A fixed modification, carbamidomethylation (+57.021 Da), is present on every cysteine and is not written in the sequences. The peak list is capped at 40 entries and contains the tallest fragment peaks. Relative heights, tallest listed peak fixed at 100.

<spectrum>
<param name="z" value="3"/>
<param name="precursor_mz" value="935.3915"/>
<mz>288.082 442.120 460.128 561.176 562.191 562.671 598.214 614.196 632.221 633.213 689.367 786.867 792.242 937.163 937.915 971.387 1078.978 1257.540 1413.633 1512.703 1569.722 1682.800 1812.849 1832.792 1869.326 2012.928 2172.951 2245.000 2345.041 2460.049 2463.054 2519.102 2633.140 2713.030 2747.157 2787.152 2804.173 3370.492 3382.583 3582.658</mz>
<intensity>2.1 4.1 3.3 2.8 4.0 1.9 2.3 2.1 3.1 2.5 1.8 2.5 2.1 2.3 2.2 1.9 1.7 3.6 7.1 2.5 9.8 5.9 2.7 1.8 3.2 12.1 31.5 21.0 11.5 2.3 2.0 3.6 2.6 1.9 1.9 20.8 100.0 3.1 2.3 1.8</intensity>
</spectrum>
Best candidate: GDN(deam)GDTACSNEIGVGVSKASCCCSLGK
Reliability: 95%
Modifications: deamidation on N3 | Molecular formula: C107H178N34O46S4 | Calculated monoisotopic mass: 2803.1517 Da | Precursor mass error: +0.3 ppm | Share of listed intensity explained: 70% | From protein: Fibrillin-1 (FBN1, P35555) | Position in protein: 1542-1568 | Residues the ladder does not order: D2-N3, S9-E11, G15-V16, S17-A19, S20-K27
Matched peaks:
288.08	b3
442.12	b5-H2O
460.13	b5
561.18	b6
614.20	b7-H2O
632.22	b7
792.24	b8
971.39	y8
1257.54	y11
1413.63	y13
1512.70	y14
1569.72	y15
1682.80	y16
2012.93	y19
2172.95	y20
2345.04	y22
2460.05	y23
2747.16	y26
2804.17	precursor

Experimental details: This sample is of Homo sapiens origin. Proteins were digested with trypsin. Source instrument: timsTOF Pro. Peaks come from MaxQuant's processed lists, in which most multiply charged fragments are given as 1+.